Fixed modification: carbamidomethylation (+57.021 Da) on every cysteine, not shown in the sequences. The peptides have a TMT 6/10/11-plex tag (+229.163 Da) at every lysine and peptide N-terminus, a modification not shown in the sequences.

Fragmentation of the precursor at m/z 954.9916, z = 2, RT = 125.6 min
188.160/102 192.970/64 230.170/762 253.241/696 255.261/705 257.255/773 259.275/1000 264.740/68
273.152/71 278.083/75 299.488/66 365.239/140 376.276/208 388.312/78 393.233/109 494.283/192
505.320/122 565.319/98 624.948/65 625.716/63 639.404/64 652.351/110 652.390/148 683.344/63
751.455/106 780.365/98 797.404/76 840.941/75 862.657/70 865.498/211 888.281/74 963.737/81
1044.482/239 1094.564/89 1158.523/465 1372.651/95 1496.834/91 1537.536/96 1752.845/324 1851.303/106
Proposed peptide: YTASYNDNVFEK, 99%
Modified residues: only the fixed ones; Calculated monoisotopic mass: 1907.9671 Da; Intensity explained: 38%; Cleavages seen: 10 of 11; Source protein: peptidylprolyl isomerase (MGAL_10B081789, A0A8B6G566); Organism: Mytilus galloprovincialis
Ion assignments:
ion	m/z
tag ion	230.170
b8	1158.523
b7	1044.482
y5	865.498
y1	376.276
b2	494.283
y3	652.390
a1	365.239
y2	505.320
b4	652.351
b1	393.233
y4	751.455
b3	565.319
y7	1094.564
b5-H2O	797.404

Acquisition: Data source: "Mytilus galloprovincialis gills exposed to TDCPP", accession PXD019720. This one is from Mytilus galloprovincialis. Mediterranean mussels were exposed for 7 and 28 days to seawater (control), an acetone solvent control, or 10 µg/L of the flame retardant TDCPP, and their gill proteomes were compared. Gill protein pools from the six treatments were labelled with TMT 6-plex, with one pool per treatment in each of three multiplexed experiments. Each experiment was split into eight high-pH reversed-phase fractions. Sample conditions: run type: fraction series; material: gills; mixed conditions: control, solvent control (acetone) and TDCPP 10 µg/L at 7 and 28 days; extract: high pH reversed-phase peptide fraction; fraction: fraction 4. Digestion: trypsin. MS instrument: LTQ Orbitrap Elite.